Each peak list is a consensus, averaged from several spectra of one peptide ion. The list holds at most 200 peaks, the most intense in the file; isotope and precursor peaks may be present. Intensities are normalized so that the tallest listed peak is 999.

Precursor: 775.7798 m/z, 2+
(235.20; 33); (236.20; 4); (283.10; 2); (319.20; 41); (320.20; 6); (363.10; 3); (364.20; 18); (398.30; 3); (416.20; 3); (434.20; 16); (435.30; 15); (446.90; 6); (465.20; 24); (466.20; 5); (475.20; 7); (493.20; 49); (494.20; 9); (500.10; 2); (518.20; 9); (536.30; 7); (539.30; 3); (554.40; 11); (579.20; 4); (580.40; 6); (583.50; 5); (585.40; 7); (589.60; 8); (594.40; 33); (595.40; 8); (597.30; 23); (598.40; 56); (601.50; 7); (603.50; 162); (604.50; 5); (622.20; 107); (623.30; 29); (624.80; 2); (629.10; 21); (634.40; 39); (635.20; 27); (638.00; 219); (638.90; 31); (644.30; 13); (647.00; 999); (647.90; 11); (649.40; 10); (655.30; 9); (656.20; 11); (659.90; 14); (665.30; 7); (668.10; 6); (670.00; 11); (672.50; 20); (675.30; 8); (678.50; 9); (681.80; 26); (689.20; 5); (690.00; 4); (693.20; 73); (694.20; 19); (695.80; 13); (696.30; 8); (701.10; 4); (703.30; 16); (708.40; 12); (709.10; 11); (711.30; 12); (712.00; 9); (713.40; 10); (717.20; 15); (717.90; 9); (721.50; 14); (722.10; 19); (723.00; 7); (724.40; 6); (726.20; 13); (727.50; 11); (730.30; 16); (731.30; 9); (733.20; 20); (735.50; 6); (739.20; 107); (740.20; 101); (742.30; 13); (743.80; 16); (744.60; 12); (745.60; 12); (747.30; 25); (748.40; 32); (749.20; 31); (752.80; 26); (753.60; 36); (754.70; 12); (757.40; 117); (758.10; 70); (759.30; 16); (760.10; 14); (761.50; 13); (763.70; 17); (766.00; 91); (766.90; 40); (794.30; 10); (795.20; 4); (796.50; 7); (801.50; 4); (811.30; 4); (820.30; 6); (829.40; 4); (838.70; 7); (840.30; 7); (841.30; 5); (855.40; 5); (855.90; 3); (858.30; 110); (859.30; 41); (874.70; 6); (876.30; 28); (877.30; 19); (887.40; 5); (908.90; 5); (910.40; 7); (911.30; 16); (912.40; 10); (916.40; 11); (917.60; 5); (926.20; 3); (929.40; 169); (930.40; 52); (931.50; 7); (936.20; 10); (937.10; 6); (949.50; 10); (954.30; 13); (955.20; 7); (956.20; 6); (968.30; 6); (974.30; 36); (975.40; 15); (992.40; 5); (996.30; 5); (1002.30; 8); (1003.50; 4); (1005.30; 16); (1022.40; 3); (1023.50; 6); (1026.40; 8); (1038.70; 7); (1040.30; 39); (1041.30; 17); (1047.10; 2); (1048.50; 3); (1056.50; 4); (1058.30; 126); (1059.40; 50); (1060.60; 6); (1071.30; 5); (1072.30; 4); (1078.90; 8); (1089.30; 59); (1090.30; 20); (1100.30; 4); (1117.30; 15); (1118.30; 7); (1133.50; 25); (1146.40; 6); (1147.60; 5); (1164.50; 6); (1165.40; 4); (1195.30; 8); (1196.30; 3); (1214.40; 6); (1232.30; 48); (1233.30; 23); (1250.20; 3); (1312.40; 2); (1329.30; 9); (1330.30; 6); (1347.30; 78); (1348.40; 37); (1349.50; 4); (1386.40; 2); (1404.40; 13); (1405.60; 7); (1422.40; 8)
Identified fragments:
mz,ion
319.20,y3
597.30,y5
757.40,y6
858.30,y7
929.40,y8
1058.30,y9
598.40,y10++
647.00,y11++
493.20,b4
622.20,b5
693.20,b6
1232.30,b10
1347.30,b11
739.20,y6-H2O
1040.30,y9-H2O
638.00,y11-H2O++
1089.30,a9
494.20,b4 13C
623.30,b5 13C
694.20,b6 13C
859.30,y7 13C
930.40,y8 13C
1041.30,y9-H2O 13C
1059.40,y9 13C
1233.30,b10 13C
1348.40,b11 13C
Candidate: C(pyrocam)DPHEATC(cam)YDDGK
Certainty: 99%
Matched intensity: 56%; Bonds covered: 9 of 12; Protein match: Fibronectin (Fn1, P04937); Order not fixed by the main ion series: C1-D2, Y9-D10, G12-K13

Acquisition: Sample source (organism): Rattus norvegicus. These are CID spectra. Low-resolution MS/MS; allow 0.5 m/z on fragment masses.